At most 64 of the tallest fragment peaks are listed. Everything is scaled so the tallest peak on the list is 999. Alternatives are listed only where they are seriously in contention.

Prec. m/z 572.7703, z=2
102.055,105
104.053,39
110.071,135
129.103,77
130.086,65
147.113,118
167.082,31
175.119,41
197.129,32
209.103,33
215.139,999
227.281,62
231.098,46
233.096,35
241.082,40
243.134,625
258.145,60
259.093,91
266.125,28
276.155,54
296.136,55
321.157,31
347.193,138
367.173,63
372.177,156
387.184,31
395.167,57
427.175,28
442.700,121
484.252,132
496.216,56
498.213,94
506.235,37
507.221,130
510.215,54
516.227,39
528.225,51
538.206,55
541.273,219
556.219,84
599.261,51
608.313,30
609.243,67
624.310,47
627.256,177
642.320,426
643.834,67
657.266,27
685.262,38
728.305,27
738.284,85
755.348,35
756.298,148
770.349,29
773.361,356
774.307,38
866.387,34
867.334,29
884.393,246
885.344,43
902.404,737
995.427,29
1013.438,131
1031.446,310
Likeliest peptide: LEEMTGHAEK
Match confidence: 0.99
Mass error: +2.6 ppm; Cleavages seen: 9 of 9; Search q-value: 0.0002; Precursor neutral mass: 1143.526 Da; Specificity: one end was not made by the enzyme; Order not fixed by the main ion series: none
Peak identities: 102.055 Imm-E | 104.053 Imm-M | 110.071 Imm-H | 129.103 y1-H2O | 130.086 y1-NH3 | 147.113 y1 | 209.103 internal HA | 215.139 a2 | 231.098 internal EE-CO | 233.096 internal MT | 241.082 internal EE-H2O | 243.134 b2 | 258.145 y2-H2O | 259.093 internal EE | 266.125 internal GHA | 276.155 y2 | 296.136 internal TGH | 347.193 y3 | 367.173 internal TGHA | 372.177 b3 | 387.184 y7 2+ | 395.167 internal GHAE | 427.175 internal MTGH | 442.700 y8-H2O 2+ | 484.252 y4 | 507.221 y9-H2O 2+ | 516.227 y9 2+ | 541.273 y5 | 624.310 y6-H2O | 642.320 y6 | 755.348 y7-H2O | 773.361 y7 | 884.393 y8-H2O | 902.404 y8 | 1013.438 y9-H2O | 1031.446 y9

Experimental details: Proteins were digested with trypsin. Note that fragmentation was by HCD.